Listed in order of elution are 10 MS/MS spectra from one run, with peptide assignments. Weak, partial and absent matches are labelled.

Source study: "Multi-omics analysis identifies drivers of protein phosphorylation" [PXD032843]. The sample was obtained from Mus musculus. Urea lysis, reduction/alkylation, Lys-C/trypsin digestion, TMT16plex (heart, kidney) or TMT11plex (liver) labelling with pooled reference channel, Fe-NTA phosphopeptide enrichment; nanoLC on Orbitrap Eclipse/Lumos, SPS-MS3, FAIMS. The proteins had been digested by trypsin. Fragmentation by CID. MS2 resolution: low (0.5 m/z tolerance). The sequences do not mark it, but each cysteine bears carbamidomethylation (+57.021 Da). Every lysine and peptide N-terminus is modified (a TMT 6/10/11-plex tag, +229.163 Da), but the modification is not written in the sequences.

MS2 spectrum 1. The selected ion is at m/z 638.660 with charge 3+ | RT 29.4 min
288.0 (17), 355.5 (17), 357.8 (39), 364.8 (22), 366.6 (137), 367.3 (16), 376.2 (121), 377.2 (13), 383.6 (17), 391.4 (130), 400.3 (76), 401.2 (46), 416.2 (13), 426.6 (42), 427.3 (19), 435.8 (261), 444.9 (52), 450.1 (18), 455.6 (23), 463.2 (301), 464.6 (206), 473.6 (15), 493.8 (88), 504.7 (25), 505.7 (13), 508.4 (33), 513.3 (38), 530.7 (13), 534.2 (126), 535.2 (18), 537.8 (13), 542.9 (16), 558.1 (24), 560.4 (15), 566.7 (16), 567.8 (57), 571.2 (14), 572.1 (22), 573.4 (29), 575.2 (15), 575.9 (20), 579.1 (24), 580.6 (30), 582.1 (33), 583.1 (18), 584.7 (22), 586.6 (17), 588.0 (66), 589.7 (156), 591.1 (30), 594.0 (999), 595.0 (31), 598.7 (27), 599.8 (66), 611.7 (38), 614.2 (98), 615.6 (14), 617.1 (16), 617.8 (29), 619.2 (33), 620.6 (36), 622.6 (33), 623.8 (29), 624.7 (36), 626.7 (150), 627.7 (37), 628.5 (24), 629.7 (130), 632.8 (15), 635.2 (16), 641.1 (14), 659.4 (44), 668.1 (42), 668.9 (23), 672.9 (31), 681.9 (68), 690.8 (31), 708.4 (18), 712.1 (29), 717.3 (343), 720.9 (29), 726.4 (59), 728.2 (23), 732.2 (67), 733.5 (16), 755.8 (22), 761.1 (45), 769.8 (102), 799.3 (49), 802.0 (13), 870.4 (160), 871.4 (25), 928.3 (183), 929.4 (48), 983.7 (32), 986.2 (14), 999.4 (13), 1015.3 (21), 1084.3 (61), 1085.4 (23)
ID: SPVQSAESS(ph)PTASK
Probability: 98%
Modifications: phosphorylation on S9
Backbone bonds with an ion: 9 of 13
Protein match: Testis-expressed protein 2 (Tex2, Q6ZPJ0)
Organism: Mus musculus
Identified fragments: 366.6 y5^2; 376.2 y1; 377.2 y1 M+1; 463.2 y2; 464.6 b7^2; 493.8 y7^2; 513.3 b3; 534.2 y3; 535.2 y3 M+1; 558.1 y8^2; 594.0 y9^2; 717.3 b12-H2O^2; 728.2 b5; 732.2 y5; 769.8 b13^2; 928.3 b7; 929.4 b7 M+1; 1015.3 b8

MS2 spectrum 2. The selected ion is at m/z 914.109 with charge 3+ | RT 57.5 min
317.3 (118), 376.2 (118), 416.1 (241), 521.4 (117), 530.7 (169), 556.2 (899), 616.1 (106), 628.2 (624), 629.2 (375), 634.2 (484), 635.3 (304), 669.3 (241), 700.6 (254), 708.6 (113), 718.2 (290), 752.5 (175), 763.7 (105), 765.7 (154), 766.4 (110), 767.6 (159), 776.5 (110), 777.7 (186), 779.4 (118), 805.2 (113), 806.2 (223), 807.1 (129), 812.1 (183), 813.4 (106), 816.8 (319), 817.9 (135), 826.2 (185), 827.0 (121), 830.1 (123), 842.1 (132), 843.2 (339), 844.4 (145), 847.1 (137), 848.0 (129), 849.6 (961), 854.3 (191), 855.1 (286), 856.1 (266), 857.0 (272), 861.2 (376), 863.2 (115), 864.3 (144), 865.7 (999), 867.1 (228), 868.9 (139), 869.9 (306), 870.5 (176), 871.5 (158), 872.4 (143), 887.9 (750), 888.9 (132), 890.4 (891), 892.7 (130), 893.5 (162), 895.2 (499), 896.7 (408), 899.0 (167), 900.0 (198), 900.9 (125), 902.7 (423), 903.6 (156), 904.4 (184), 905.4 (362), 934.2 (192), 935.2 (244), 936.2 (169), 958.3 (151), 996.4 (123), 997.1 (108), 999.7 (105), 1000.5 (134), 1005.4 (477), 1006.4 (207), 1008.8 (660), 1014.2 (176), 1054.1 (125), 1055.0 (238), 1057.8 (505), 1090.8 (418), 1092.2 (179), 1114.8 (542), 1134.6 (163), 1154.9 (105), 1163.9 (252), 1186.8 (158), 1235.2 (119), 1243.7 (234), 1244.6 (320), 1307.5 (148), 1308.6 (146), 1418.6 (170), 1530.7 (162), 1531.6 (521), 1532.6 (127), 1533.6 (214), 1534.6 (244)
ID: SVPDSIGRS(ph)PESEGVGAGDEEK
Probability: 80%
Not ruled out: SVPDSIGRSPES(ph)EGVGAGDEEK - 10%; SVPDS(ph)IGRSPESEGVGAGDEEK - 10%
Protein match: M-phase phosphoprotein 8 (Mphosph8, Q3TYA6)
Organism: Mus musculus
Identified fragments, assuming the first: 376.2 y1; 416.1 b2; 521.4 b8^2; 628.2 b4; 634.2 y3; 718.2 y12^2 or b11^2; 805.2 b14-H3PO4^2; 806.2 y5; 807.1 y5 M+1; 816.8 b13-H2O^2; 854.3 b14^2; 855.1 b15-H3PO4^2; 934.2 y7; 996.4 b18^2; 1054.1 b19^2; 1114.8 y19^2

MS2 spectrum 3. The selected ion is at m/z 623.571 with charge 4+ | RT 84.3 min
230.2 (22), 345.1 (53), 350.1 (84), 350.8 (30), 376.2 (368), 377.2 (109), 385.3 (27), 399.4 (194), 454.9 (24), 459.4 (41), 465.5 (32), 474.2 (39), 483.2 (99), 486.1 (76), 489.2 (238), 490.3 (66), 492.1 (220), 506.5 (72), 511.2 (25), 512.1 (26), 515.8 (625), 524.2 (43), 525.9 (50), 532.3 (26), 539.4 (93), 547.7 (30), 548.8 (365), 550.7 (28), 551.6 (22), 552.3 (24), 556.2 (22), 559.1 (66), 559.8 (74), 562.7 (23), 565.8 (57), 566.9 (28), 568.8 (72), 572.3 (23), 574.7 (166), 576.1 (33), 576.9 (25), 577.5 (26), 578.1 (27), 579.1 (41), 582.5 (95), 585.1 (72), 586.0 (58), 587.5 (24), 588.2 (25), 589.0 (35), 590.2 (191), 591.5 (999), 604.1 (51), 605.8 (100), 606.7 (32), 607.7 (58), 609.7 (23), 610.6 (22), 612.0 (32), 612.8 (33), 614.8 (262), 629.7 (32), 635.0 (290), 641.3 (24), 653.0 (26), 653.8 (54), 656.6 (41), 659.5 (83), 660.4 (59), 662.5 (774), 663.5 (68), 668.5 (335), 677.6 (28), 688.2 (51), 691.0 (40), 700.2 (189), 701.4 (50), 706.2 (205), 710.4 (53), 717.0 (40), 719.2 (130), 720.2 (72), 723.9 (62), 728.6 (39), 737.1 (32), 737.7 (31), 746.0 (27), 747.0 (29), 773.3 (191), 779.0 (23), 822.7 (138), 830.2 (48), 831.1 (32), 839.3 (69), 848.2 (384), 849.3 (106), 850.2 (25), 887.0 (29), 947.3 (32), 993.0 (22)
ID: DERS(ph)PQNLSHAVEETLK
Probability: 80%
Not ruled out: DERSPQNLS(ph)HAVEETLK - 15%
Protein match: Symplekin (Sympk, Q3U2B5)
Organism: Mus musculus
Identified fragments, assuming the first: 345.1 b1; 350.1 b4-H3PO4^2; 376.2 y1; 377.2 y1 M+1; 399.4 b4^2; 489.2 y2; 490.3 y2 M+1; 492.1 b10^3; 515.8 b11^3 or b12-H3PO4^3; 548.8 b12^3; 590.2 y3; 591.5 b13^3; 668.5 b15^3 or b9^2; 688.2 b10-H3PO4^2; 706.2 b16^3; 719.2 y4; 720.2 y4 M+1; 723.9 b11-H3PO4^2; 773.3 b12-H3PO4^2 or b11^2; 822.7 b12^2; 848.2 y5 or y13^2; 947.3 y6

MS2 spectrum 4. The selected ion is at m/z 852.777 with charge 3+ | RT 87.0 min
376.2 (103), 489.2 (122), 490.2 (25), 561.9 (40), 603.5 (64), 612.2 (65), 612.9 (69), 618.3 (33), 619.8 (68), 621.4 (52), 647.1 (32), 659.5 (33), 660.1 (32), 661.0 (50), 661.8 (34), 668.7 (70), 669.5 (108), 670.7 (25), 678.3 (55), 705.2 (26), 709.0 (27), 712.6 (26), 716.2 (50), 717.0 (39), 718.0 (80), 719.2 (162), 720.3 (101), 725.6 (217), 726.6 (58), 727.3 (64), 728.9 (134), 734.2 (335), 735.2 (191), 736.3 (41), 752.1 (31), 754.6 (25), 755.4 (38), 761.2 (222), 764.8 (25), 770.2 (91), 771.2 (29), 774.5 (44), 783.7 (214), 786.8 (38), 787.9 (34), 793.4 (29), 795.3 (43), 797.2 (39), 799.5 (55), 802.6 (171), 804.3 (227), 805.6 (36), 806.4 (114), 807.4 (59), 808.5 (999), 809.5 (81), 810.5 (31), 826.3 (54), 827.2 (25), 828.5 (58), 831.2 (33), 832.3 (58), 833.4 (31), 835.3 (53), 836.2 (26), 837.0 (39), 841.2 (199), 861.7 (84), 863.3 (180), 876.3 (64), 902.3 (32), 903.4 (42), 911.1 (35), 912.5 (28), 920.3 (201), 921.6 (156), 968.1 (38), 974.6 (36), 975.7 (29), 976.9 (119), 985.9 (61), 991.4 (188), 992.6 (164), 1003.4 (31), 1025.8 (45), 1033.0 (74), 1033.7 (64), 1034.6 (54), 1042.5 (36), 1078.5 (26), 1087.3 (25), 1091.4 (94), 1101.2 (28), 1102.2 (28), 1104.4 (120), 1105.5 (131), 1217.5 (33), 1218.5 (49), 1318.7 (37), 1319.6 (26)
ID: GPPPSS(ph)PGDHTLLANSTELK
Probability: 80%
Not ruled out: GPPPS(ph)SPGDHTLLANSTELK - 20%
Protein match: Calmin (Clmn, Q8C5W0)
Organism: Mus musculus
Identified fragments, assuming the first: 376.2 y1; 489.2 y2; 490.2 y2 M+1; 618.3 y3; 719.2 y4; 728.9 y11^2; 734.2 b6-H3PO4 or b13-H3PO4^2; 783.7 b13^2; 804.3 a6; 806.4 y5; 807.4 y5 M+1; 831.2 b7-H3PO4; 863.3 y14^2; 903.4 y6-NH3; 920.3 y6; 991.4 y7; 1003.4 b9-H3PO4; 1091.4 b19^2; 1101.2 b9; 1104.4 y8; 1217.5 y9; 1318.7 y10; 1319.6 y10 M+1

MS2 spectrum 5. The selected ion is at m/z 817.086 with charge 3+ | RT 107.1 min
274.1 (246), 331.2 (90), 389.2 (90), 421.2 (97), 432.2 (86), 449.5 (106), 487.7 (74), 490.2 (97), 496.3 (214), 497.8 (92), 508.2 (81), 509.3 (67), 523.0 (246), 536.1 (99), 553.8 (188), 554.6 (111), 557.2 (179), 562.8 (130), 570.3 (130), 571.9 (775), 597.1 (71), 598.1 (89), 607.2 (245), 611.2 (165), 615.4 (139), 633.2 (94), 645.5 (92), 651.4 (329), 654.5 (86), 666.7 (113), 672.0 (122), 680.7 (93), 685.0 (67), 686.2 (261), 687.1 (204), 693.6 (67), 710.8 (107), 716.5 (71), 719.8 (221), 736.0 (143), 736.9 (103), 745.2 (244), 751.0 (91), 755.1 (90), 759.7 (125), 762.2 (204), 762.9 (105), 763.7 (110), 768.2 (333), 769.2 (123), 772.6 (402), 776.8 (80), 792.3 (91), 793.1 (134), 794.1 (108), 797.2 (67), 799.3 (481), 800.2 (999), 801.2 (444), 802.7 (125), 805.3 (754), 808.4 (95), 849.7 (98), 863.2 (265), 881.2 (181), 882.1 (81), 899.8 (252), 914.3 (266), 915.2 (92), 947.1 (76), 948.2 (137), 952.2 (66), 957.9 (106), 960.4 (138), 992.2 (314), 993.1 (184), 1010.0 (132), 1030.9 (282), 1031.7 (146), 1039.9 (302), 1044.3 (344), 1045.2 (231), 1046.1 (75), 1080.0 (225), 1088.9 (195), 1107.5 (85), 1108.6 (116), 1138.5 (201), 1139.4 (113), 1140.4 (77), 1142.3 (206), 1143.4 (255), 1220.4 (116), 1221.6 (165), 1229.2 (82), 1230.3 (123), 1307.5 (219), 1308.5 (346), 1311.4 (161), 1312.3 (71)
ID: AEEQLPPLLSPPSPST(ph)PHSR
Probability: 45%
Not ruled out: AEEQLPPLLSPPSPS(ph)TPHSR - 30%; AEEQLPPLLSPPS(ph)PSTPHSR - 25%
Identified fragments, assuming the first: 496.3 y4; 571.9 y10^2; 615.4 y11^2; 654.5 b10^2; 672.0 y12^2; 948.2 y8; 1107.5 b8

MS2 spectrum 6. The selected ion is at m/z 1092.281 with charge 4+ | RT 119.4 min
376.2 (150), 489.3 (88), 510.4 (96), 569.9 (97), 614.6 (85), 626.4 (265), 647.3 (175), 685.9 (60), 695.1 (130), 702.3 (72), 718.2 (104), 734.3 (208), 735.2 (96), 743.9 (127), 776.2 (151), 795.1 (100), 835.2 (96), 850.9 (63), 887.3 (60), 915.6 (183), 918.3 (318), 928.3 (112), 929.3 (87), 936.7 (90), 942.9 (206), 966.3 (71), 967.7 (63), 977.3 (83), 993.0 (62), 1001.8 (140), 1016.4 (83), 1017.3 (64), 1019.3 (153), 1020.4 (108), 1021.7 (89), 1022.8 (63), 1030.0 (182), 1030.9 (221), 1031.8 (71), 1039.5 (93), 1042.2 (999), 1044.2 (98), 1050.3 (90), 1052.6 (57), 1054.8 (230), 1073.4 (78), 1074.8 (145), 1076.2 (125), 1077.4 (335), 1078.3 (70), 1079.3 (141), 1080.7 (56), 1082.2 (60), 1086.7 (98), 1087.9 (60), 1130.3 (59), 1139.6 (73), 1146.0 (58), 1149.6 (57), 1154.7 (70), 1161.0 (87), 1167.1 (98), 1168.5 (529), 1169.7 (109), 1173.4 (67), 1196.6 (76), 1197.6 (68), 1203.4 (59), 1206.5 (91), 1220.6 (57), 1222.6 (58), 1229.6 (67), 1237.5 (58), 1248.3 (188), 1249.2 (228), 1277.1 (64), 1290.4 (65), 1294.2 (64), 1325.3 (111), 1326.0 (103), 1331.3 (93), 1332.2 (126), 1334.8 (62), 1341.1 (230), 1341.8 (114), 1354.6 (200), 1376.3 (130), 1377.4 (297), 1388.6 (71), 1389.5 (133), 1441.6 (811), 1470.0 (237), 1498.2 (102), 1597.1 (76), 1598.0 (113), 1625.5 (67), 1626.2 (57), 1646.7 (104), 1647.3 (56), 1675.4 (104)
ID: SGGASEPLLPHQPSLETQLYCGQAEGGS(ph)EGPSTSGTLK
Probability: 65%
Not ruled out: SGGASEPLLPHQPSLETQLYCGQAEGGSEGPS(ph)TSGTLK - 25%
Protein match: Band 3 anion transport protein (Slc4a1, P04919)
Organism: Mus musculus
Identified fragments, assuming the first: 376.2 y1; 489.3 y2; 510.4 y8^2; 647.3 y4; 702.3 b12^2; 718.2 b6; 734.3 y5; 735.2 y5 M+1; 743.9 y13^2; 835.2 y6; 850.9 b15^2; 887.3 y17-H3PO4^2; 915.6 b16^2; 928.3 b8; 1016.4 y18^2; 1019.3 y8; 1020.4 y8 M+1; 1030.0 b18^2; 1086.7 b19^2; 1154.7 y20^2; 1168.5 b20^2; 1248.3 b21^2; 1341.1 y24-H3PO4^2 or b23^2; 1376.3 b24^2; 1388.6 y13-H3PO4; 1597.1 b29-H3PO4^2; 1625.5 b30-H3PO4^2

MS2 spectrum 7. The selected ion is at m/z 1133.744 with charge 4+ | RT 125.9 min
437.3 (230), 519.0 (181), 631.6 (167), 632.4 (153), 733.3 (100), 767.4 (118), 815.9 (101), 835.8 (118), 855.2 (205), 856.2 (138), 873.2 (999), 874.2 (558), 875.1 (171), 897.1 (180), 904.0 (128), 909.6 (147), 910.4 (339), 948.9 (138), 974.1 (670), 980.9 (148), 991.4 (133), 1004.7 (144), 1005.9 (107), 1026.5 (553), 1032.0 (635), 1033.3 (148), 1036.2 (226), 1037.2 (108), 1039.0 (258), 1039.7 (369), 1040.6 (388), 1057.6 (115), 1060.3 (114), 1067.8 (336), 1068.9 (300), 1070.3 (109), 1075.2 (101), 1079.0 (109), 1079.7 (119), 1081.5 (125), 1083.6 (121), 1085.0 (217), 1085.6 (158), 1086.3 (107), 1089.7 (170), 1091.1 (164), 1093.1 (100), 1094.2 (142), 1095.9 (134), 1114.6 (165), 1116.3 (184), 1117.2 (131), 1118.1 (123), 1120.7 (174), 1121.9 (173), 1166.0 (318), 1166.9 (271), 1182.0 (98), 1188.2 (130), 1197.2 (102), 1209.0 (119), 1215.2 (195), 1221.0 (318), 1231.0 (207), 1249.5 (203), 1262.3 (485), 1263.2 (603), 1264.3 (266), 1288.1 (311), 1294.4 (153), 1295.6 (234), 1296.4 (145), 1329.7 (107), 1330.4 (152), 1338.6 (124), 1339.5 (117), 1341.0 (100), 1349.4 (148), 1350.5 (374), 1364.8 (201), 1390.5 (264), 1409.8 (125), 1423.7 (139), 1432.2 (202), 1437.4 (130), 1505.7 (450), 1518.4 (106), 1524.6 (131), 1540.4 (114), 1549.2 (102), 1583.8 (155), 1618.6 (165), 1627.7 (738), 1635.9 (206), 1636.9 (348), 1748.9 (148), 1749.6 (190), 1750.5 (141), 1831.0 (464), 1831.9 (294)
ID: SNS(ph)EQPGSLHSSQGLQMGPVEESWFSSSPEYPQDENDR
Probability: 50%
Not ruled out: SNSEQPGS(ph)LHSSQGLQMGPVEESWFSSSPEYPQDENDR - 15%; S(ph)NSEQPGSLHSSQGLQMGPVEESWFSSSPEYPQDENDR - 10%; SNSEQPGSLHSS(ph)QGLQMGPVEESWFSSSPEYPQDENDR - 5%; anything else - 20%
Protein match: Receptor-interacting serine/threonine-protein kinase 1 (Ripk1, Q60855)
Organism: Mus musculus
Identified fragments, assuming the first: 437.3 y7^2; 855.2 b5 or y7-H2O; 873.2 y7; 874.2 y7 M+1; 910.4 b15^2; 974.1 b16^2; 991.4 b7-H2O; 1039.7 b17^2; 1067.8 b19-H3PO4^2; 1166.0 b20^2; 1231.0 b21^2; 1262.3 y10; 1329.7 b10-NH3 or b23-H2O^2; 1338.6 b23^2; 1349.4 y11; 1635.9 b28^2; 1748.9 b30^2

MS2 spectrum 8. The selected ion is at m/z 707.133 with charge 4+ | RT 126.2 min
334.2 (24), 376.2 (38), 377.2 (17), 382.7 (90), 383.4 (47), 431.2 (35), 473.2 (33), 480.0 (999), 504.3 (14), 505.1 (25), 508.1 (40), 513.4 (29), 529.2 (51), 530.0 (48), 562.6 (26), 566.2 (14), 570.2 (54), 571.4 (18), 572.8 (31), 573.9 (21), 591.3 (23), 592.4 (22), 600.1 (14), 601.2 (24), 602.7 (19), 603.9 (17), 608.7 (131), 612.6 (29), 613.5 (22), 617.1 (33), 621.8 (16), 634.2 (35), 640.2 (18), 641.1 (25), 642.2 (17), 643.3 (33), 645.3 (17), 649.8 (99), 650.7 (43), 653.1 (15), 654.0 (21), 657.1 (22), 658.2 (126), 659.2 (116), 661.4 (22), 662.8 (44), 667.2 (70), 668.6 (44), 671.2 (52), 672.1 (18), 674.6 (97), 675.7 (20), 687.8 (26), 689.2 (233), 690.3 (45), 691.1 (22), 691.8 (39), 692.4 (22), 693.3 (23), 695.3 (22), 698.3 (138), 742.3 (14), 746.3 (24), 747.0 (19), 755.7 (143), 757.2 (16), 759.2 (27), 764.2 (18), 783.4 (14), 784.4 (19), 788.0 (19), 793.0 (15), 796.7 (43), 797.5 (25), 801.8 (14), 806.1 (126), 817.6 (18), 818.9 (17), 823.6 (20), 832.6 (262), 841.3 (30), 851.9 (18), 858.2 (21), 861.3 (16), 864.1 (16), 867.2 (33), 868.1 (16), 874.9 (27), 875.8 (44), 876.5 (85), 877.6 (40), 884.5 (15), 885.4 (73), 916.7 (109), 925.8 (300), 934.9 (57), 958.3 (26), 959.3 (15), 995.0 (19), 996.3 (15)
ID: TLSS(ph)PSLQTDGLTASVPPPPPPK
Probability: 55%
Not ruled out: TLS(ph)SPSLQTDGLTASVPPPPPPK - 25%; TLSSPS(ph)LQTDGLTASVPPPPPPK - 10%; T(ph)LSSPSLQTDGLTASVPPPPPPK - 5%
Protein match: Dedicator of cytokinesis protein 5 (Dock5, B2RY04)
Organism: Mus musculus
Identified fragments, assuming the first: 376.2 y1; 382.7 y5^2; 473.2 y2; 480.0 y7^2; 570.2 y3; 608.7 y10^2; 649.8 b11-H3PO4^2 or y11-H2O^2; 667.2 y4; 698.3 b4; 755.7 b12^2; 806.1 b13^2; 925.8 b16-H2O^2 or b16-NH3^2

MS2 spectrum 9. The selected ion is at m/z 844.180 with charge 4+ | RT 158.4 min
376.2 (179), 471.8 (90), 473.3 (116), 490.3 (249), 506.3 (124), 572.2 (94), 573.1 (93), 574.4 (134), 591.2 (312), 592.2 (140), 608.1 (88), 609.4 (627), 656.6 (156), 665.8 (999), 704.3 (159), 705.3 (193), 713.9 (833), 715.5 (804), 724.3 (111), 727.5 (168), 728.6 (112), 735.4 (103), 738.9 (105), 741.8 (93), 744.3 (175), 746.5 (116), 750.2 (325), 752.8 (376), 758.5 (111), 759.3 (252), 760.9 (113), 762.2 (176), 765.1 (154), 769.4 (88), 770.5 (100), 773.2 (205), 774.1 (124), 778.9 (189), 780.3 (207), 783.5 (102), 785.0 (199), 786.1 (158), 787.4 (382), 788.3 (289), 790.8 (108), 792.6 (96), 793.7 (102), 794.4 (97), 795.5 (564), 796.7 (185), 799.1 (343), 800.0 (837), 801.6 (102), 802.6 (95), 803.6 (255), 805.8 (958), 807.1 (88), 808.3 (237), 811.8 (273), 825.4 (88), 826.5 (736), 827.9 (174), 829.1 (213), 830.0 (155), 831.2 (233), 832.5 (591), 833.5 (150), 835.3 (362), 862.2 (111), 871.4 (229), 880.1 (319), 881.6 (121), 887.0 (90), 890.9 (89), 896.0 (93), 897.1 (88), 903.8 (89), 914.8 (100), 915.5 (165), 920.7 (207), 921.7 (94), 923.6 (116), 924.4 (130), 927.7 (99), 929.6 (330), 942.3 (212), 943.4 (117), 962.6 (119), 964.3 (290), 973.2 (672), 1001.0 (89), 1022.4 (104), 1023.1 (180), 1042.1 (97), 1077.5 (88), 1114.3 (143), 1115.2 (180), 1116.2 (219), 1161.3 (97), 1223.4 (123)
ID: APGESSAISMGIVSVSS(ph)PDVSSVSELTNK
Probability: 70%
Not ruled out: APGESSAISMGIVSVSSPDVS(ph)SVSELTNK - 10%; APGESSAISMGIVSVS(ph)SPDVSSVSELTNK - 10%; APGESSAISMGIVSVSSPDVSS(ph)VSELTNK - 5%
Protein match: E3 ubiquitin-protein ligase HECTD1 (Hectd1, Q69ZR2)
Organism: Mus musculus
Identified fragments, assuming the first: 376.2 y1; 490.3 y2; 591.2 y3; 592.2 y3 M+1; 704.3 y4 or y11^2; 758.5 b6; 787.4 y13-H3PO4^2; 880.1 y14^2; 920.7 y6 or y15-H2O^2; 929.6 y15^2; 973.2 y16^2; 1022.4 y17^2

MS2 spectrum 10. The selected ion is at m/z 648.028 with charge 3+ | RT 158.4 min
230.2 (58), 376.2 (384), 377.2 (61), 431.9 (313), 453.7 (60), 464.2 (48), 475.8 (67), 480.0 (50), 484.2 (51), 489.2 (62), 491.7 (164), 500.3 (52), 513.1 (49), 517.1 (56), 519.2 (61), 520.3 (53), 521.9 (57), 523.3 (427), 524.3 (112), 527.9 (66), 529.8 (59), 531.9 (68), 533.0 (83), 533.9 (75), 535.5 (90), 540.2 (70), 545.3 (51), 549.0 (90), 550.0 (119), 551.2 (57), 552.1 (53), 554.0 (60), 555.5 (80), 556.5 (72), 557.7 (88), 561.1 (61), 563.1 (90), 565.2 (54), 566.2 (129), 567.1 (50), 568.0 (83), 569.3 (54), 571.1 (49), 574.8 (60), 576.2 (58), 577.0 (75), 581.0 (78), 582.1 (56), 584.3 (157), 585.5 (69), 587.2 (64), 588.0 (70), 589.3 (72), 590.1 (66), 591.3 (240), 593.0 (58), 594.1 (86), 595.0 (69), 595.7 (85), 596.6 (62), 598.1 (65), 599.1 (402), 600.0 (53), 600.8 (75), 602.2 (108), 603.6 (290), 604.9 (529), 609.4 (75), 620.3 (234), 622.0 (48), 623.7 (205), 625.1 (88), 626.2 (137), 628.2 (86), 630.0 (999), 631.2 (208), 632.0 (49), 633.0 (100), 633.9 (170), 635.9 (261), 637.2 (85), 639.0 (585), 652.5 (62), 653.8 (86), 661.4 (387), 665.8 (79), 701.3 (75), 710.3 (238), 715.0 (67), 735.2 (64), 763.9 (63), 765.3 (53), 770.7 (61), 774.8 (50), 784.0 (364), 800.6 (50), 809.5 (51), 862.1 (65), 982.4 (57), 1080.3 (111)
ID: IVAAT(ph)LSDPELFK
Probability: 65%
Not ruled out: IVAATLS(ph)DPELFK - 35%
Protein match: Aspartate aminotransferase, cytoplasmic (Got1, P05201)
Organism: Mus musculus
Identified fragments, assuming the first: 376.2 y1; 377.2 y1 M+1; 431.9 y5^2; 491.7 b8-H3PO4^2; 523.3 y2; 524.3 y2 M+1; 533.0 y7^2; 566.2 b4-H2O; 567.1 b4-H2O M+1; 584.3 b4; 585.5 b4 M+1; 604.9 b10-H3PO4^2; 653.8 b10^2; 661.4 b11-H3PO4^2; 710.3 b11^2; 784.0 b12^2; 982.4 b8-H3PO4; 1080.3 b8